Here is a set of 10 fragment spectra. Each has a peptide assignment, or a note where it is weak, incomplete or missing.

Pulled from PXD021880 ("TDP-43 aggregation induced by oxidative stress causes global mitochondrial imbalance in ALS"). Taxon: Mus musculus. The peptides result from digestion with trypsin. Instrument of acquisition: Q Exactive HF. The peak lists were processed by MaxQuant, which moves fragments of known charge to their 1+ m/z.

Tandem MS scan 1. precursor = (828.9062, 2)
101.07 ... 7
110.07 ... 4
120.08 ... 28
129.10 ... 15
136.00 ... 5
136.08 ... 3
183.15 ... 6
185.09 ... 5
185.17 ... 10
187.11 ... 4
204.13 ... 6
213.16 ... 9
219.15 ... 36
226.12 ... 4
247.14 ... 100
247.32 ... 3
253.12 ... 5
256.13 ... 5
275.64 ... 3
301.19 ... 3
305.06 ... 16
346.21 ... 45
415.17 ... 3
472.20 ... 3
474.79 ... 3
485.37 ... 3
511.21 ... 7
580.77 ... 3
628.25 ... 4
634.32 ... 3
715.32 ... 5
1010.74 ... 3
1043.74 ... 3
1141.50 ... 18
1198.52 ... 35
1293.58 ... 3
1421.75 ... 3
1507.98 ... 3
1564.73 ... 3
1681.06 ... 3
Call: VFVLGPEAEAC[Carbamidomethyl]HE[Methyl]GK [35%]
Annotation: 110.07: H immonium; 120.08: F immonium; 129.10: y1-H2O; 185.17: VL-CO internal; 187.11: y2-NH3; 204.13: y2; 213.16: VL internal; 219.15: a2; 247.14: b2; 346.21: b3; 715.32: y6; 1141.50: y10; 1198.52: y11; 1293.58: y12-H2O

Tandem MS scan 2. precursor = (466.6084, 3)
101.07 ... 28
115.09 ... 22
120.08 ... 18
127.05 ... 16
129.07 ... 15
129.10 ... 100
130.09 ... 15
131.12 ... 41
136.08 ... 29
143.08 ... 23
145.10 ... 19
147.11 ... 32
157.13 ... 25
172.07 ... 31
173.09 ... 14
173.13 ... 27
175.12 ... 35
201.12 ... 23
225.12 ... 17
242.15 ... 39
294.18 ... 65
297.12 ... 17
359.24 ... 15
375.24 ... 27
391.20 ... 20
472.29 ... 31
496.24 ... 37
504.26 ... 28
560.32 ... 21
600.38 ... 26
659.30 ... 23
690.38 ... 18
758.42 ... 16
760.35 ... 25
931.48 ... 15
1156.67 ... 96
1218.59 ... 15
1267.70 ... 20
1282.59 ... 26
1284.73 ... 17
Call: no confident match

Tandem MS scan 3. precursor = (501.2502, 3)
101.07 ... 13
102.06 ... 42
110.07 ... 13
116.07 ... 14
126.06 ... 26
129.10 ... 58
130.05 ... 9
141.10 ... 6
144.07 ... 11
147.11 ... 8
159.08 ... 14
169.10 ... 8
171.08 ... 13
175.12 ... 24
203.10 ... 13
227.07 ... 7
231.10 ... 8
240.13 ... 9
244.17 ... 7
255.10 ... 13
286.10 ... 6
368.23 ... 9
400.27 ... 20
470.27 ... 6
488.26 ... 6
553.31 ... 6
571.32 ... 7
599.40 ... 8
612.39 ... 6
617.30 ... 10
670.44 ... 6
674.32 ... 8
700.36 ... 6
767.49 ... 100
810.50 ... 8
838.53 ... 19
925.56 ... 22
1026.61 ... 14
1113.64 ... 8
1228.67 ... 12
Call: not identified

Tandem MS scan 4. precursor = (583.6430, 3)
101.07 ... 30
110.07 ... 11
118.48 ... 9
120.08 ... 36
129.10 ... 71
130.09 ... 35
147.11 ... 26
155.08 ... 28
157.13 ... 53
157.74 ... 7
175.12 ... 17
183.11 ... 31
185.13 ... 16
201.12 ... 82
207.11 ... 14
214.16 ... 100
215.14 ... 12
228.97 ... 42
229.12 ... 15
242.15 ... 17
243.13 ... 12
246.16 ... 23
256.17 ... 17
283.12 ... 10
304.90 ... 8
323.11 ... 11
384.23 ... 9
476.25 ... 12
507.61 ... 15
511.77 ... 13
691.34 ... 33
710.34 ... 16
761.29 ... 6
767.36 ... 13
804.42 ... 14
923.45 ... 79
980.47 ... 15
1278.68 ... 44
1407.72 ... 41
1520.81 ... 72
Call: no peptide assigned

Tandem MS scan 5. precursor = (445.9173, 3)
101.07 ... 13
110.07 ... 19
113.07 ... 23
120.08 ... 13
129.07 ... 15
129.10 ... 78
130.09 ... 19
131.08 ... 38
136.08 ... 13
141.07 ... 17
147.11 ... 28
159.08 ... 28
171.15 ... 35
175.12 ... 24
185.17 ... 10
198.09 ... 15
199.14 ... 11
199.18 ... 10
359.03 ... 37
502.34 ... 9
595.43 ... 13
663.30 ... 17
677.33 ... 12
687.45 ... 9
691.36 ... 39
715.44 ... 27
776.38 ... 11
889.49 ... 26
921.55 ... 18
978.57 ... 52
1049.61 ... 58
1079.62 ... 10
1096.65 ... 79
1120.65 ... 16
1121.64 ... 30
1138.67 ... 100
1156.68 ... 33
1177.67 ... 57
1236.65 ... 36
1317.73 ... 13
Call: GTGAAGSFK[Carbamidomethyl]LNKK [85%]
Precursor error: -0.4 ppm
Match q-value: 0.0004
Annotation: 120.08: F immonium; 129.10: y1-H2O; 130.09: y1-NH3; 131.08: a2; 141.07: b2-H2O; 147.11: y1; 159.08: b2; 198.09: b3-H2O; 502.34: y4; 687.45: y5; 921.55: y7; 978.57: y8; 1049.61: y9; 1120.65: y10; 1177.67: y11

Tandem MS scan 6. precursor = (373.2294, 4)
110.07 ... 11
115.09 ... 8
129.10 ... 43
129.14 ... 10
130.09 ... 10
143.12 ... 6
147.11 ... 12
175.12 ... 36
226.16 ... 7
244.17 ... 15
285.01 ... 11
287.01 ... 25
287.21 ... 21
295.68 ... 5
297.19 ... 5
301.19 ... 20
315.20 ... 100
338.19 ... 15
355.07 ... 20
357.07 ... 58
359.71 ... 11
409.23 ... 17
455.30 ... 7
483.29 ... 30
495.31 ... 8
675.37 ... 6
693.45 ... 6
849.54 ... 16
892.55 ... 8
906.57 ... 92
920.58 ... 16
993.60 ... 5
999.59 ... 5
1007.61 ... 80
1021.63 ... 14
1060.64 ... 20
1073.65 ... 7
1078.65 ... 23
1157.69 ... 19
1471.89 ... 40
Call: [Carbamidomethyl]-AAKPQAKAVRPPAK [20%]; or AAKPQAK[Carbamidomethyl]AVRPPAK [10%]; or AAK[Carbamidomethyl]PQAKAVRPPAK [10%]
Positional isomers that this scan does not fully resolve.
Annotation, taking the likeliest candidate: 129.10: y1-H2O; 130.09: y1-NH3; 147.11: y1; 297.19: y3-H2O; 315.20: y3; 849.54: y8-NH3; 920.58: y9-NH3; 1060.64: b10-H2O; 1078.65: b10; 1157.69: b11-H2O

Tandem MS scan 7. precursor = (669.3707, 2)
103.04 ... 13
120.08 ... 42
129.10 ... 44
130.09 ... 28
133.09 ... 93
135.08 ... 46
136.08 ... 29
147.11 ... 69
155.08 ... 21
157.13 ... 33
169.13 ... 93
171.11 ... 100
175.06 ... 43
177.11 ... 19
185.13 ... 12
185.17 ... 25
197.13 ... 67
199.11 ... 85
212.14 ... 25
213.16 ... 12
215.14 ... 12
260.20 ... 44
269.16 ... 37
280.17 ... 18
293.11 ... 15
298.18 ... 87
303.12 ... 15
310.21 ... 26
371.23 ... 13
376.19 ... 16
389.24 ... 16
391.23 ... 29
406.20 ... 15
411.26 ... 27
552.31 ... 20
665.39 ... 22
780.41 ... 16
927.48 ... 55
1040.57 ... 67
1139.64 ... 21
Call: not identified

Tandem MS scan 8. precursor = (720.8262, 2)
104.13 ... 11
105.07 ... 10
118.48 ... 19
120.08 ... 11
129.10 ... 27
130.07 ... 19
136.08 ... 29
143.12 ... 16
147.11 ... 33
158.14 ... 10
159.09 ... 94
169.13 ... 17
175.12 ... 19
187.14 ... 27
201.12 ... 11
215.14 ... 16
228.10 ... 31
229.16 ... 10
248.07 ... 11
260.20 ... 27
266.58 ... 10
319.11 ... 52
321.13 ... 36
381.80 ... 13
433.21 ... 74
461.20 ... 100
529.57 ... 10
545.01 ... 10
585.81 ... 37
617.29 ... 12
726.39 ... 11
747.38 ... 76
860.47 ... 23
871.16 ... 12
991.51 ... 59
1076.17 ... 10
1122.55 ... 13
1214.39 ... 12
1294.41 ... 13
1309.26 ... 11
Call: SC[Carbamidomethyl]AMMLGC[Carbamidomethyl]VIE[Methyl]R [85%]
Precursor error: -1.0 ppm
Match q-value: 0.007
Annotation: 175.12: y1; 248.07: b2; 319.11: b3; 747.38: y6; 860.47: y7; 991.51: y8; 1122.55: y9

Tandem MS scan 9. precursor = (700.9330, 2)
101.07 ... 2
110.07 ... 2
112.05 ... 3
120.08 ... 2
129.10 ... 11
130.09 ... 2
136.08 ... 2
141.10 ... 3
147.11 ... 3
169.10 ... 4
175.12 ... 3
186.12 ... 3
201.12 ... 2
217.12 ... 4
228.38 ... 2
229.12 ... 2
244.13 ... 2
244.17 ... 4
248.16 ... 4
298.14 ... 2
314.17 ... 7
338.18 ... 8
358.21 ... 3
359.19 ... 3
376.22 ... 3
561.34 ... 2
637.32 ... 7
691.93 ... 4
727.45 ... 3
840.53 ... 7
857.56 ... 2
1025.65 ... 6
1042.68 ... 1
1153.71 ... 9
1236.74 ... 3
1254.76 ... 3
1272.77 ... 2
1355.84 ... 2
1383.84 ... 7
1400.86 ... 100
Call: RLVTTGVLK[Carbamidomethyl]QTK [40%]
Annotation: 101.07: Q immonium; 129.10: y1-H2O; 130.09: y1-NH3; 147.11: y1; 248.16: y2; 358.21: y3-H2O; 359.19: y3-NH3; 376.22: y3; 561.34: y4; 691.93: precursor-H2O(2+); 727.45: b7; 840.53: b8; 1025.65: b9; 1153.71: b10; 1236.74: b11-H2O; 1254.76: b11; 1400.86: precursor

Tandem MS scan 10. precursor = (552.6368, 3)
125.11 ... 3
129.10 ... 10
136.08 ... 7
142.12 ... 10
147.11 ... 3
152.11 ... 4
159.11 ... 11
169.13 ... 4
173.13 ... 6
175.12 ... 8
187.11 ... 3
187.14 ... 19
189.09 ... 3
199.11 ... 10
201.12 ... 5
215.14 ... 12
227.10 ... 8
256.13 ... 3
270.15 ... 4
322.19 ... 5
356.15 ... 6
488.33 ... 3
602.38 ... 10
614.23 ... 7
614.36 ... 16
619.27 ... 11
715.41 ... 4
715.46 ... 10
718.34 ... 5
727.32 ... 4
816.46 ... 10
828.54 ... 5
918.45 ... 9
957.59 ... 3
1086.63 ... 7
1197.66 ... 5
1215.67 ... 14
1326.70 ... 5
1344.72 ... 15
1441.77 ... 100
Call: LTPEEEEILNK[Carbamidomethyl]KR [40%]; or LTPEEEEILNKK[Carbamidomethyl]R [35%]
Positional isomers that this scan does not fully resolve.
Annotation, taking the likeliest candidate: 175.12: y1; 187.14: a2; 199.11: TP internal; 215.14: b2; 227.10: PE internal; 356.15: PEE internal; 488.33: y3; 602.38: y4; 614.23: PEEEE internal; 715.46: y5; 727.32: PEEEEI internal; 828.54: y6; 957.59: y7; 1086.63: y8; 1197.66: y9-H2O; 1215.67: y9; 1326.70: y10-H2O; 1344.72: y10; 1441.77: y11